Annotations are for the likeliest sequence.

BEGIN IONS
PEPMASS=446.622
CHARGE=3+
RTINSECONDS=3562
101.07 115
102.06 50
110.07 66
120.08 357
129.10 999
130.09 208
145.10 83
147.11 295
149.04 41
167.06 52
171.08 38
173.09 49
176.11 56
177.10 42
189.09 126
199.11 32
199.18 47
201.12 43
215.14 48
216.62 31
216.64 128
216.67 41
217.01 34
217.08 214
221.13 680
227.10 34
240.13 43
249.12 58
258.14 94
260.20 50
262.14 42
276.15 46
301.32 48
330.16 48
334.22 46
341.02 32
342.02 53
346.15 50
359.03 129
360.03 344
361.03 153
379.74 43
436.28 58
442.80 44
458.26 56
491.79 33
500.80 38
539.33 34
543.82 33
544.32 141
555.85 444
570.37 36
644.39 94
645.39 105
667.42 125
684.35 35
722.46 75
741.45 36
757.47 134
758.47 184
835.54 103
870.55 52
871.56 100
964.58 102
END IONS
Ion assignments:
- y1, 147.11
- y2, 276.15
- y7^2, 442.80
- y9^2, 555.85
- y1-H2O, 129.10
- y1-NH3, 130.09
- y2-H2O, 258.14
- immonium E, 102.06
Proposed sequence: VKPEIRLLIEK (prob. 90%)
PTMs: none
Elemental formula: C62H112N16O16
Bond coverage: 4 of 10
Protein: Proteasome activator complex subunit 3 (Psme3, P61290)
Taxon: Mus musculus
Stretches of unproven order: V1-K2, P3-E4, I5-I9

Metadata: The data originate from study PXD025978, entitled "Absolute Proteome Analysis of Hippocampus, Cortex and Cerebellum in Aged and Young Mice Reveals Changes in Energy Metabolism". The biological source of the sample is Mus musculus. The sample: strain: C57BL/10J; extract: SDS lysate, MED FASP LysC and trypsin digest. For digestion, trypsin was used. Instrument: Q Exactive HF, HCD.